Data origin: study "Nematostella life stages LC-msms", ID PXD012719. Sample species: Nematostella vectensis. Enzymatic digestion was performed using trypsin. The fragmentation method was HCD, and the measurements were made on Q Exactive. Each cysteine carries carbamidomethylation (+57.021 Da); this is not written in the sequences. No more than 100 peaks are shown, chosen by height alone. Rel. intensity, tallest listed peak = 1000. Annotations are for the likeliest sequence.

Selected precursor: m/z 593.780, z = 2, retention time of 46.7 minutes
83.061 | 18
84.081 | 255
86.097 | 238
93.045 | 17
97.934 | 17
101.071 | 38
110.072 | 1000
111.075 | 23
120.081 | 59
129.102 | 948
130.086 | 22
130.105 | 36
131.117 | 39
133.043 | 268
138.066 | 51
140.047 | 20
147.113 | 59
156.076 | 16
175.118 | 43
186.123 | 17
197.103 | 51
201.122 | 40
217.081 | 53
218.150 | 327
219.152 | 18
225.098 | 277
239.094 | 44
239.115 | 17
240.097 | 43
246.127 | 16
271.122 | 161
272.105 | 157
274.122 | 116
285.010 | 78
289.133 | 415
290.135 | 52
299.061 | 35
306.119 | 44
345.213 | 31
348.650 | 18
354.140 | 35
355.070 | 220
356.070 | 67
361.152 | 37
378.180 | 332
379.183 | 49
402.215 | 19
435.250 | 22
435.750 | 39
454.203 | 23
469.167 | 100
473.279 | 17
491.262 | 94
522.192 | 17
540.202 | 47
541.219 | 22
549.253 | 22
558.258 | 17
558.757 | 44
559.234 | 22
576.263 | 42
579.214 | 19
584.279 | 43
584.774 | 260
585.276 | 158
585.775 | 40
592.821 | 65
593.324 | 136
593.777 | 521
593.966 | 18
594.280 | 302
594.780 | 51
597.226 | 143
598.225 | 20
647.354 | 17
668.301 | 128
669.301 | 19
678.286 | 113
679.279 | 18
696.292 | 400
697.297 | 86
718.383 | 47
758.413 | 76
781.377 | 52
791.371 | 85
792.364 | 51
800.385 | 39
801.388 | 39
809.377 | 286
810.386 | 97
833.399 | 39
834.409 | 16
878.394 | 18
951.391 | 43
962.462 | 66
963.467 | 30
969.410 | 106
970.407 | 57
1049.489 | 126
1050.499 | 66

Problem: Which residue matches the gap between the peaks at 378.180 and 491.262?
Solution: Gap: 113.082 | Match: leucine or isoleucine (L/I) | Residue mass: 113.084

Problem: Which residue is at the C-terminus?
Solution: The residue is alanine (A).

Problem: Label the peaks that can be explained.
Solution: 84.081 = Imm-K-NH3, 86.097 = Imm-L/I, 110.072 = Imm-H, 111.075 = Imm-H M+1, 133.043 = Imm-C(cam), 197.103 = a2, 201.122 = y2-NH3, 217.081 = int. SE, 218.150 = y2, 219.152 = y2 M+1, 225.098 = b2, 246.127 = int. IC-CO, 274.122 = int. IC, 289.133 = int. CK, 290.135 = int. CK M+1, 348.650 = b7++, 354.140 = b3, 361.152 = y3-NH3, 378.180 = y3, 379.183 = y3 M+1, 402.215 = int. ICK, 469.167 = b4, 491.262 = y4, 522.192 = b5-H2O, 540.202 = b5, 549.253 = b10++, 579.214 = b6-H2O, 584.774 = parent-H2O++, 585.276 = parent-H2O++ M+1, 585.775 = parent-H2O++ M+2, 593.777 = parent++, 594.280 = parent++ M+1, 594.780 = parent++ M+2, 597.226 = b6, 598.225 = b6 M+1, 647.354 = y6, 668.301 = a7, 669.301 = a7 M+1, 678.286 = b7-H2O, 696.292 = b7, 697.297 = b7 M+1, 718.383 = y7, 781.377 = a8, 791.371 = b8-H2O, 809.377 = b8, 810.386 = b8 M+1, 951.391 = b9-H2O, 962.462 = y9, 963.467 = y9 M+1, 969.410 = b9, 970.407 = b9 M+1, 1049.489 = y10, 1050.499 = y10 M+1

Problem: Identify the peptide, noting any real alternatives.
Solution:
- HSEDAGVICKA, confident